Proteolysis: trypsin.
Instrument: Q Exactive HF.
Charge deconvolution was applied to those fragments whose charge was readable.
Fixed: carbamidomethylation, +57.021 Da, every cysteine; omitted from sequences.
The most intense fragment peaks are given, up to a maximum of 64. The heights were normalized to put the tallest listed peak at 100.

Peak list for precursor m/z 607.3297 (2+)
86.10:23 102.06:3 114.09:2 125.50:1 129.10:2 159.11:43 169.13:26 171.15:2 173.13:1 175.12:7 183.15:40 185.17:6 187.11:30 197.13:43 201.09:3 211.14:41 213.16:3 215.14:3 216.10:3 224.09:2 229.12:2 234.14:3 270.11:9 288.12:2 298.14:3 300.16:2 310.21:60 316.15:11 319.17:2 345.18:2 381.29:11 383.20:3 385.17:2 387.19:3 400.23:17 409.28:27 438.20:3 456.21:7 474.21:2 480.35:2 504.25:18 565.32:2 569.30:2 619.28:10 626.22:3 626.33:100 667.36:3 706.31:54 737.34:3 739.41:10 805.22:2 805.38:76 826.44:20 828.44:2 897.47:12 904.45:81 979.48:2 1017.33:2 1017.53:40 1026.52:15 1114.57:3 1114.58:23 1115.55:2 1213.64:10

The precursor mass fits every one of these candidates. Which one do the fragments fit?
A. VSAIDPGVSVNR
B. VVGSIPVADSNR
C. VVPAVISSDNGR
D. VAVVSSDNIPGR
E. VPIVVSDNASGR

E, peptide VPIVVSDNASGR. Matched b and y ions: 5 for A, 2 for B, 2 for C, 2 for D and 12 for E.

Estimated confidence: high, 99%
Annotated peaks:
- 904.45: y9
- 805.38: y8
- 310.21: b3
- 706.31: y7
- 197.13: b2
- 159.11: int. VS-CO
- 211.14: int. PI
- 183.15: int. PI-CO
- 1017.53: y10
- 187.11: int. VS
- 409.28: b4
- 169.13: a2
- 86.10: imm L/I
- 1114.58: y11
- 504.25: y5
- 381.29: a4
- 619.28: y6
- 175.12: y1
- 185.17: int. IV-CO
- 216.10: int. ASG
- 213.16: int. IV
- 319.17: y3